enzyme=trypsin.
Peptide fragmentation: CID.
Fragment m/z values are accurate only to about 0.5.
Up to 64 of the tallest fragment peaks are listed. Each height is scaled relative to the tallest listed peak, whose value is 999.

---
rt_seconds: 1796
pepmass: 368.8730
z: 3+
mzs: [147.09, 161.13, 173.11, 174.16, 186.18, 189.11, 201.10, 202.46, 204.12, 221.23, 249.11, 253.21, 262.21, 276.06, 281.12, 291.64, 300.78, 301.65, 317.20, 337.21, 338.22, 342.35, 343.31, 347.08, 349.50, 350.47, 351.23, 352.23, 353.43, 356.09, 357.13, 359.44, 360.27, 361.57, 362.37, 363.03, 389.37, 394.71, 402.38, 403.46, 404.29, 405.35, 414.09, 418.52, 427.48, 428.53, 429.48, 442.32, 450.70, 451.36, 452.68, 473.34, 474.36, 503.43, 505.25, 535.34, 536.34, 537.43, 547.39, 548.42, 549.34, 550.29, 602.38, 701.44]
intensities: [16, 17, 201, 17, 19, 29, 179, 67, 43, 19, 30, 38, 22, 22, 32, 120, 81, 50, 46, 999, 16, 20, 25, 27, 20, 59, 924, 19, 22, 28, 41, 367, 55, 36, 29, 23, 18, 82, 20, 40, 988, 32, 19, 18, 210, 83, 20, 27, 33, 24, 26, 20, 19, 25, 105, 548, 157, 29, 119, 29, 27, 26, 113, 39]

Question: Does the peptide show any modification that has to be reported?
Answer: No, there is none to report.

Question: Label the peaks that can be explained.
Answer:
| m/z | ion |
|---|---|
| 204.12 | y2 +GK |
| 317.20 | y3 +I |
| 404.29 | y4 +S |
| 503.43 | y5 +V |
| 300.78 | y6++ +P |
| 505.25 | b5 |
| 253.21 | b5++ |
| 602.38 | b6 +P |
| 701.44 | b7 +V |
| 351.23 | b7++ |
| 394.71 | b8++ +S |
| 291.64 | y6-H2O++ |
| 405.35 | y4 13C |

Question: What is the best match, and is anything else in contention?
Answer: GFKGDPVSIGK
Match confidence: secure, 99%
Other possibilities: n/a

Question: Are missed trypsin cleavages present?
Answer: No cut occurred after K3, so the count is 1.